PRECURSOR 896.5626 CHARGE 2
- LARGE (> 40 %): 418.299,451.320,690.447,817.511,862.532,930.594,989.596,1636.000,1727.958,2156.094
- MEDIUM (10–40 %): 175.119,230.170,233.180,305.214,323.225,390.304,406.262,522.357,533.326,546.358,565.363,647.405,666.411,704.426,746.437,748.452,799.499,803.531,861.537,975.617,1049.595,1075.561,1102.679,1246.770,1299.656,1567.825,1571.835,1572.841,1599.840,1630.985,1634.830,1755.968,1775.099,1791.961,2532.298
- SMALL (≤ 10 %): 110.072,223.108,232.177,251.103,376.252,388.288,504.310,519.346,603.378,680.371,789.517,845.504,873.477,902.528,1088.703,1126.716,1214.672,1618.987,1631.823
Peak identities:
305.21  whole tag
390.30  a1
418.30  b1
451.32  y1
546.36  b2
565.36  y2
603.38  b3
666.41  y3
704.43  b4
748.45  y4-NH3
789.52  a5
799.50  b5-H2O
817.51  b5
845.50  y5-NH3
862.53  y5
930.59  b6
975.62  y6
1088.70  y7
1126.72  b8
1246.77  y9
Peptide: [TMTpro]-IQGTILPVTNK[TMTpro] - 99%
Elemental formula: C69[13C]14H144N16[15N]4O22
Protein match: Ribosomal L1 domain-containing protein 1 (RSL1D1, A0A9F2KTW3)
Position in protein: 181-191
Species: Python bivittatus
Observed mass: 1791.111 Da
Order not fixed by the main ion series: P7-V8

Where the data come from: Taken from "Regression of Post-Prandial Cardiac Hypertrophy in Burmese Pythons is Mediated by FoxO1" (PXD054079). The material is from Python bivittatus. Sample conditions: material: heart ventricle tissue; mixed: pooled feeding timepoints (TMT multiplex). Proteolytic enzyme: trypsin. The data come from Q Exactive HF-X. Fragment m/z values are singly charged equivalents where a charge could be assigned, and as recorded otherwise.